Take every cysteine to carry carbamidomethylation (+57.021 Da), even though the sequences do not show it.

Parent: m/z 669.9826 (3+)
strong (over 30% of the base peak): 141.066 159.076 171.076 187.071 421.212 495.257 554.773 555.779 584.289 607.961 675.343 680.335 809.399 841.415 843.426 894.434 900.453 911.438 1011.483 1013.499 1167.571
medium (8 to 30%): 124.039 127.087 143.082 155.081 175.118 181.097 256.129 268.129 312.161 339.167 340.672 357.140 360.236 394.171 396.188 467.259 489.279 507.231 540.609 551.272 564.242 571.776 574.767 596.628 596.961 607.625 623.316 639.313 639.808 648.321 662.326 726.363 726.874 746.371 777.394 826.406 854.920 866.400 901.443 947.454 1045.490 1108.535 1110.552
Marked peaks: y1 +R (175.118), y3 +GK (360.236), y4 +E (489.279), y6 +GE (675.343), y7 +A (746.371), y8 +P (843.426), y9 +G (900.453), y10 +P(ox) (1013.499), y17++ (826.406), y18++ +G (854.920), y19++ +P(ox) (911.438), y19+++ (607.961), b2 +GE (187.071), b4 +P(ox)G (357.140), y11-H2O (1108.535), y11-H2O++ (554.773), a2 (159.076), int. P(ox)GP (268.129), int. P(ox)GPA (339.167), int. P(ox)GPAG (396.188)
Likeliest peptide: GEP(ox)GP(ox)AGVQGP(ox)P(ox)GPAGEEGKR
P(correct): 0.35
Competing matches: none in contention

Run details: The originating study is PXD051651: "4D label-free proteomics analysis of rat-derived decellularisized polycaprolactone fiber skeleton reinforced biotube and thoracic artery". Biological source: Rattus norvegicus. The sample: material: decellularized polycaprolactone fiber reinforced biotube. Digestion enzyme: trypsin. Fragmentation: HCD; instrument: Orbitrap Fusion.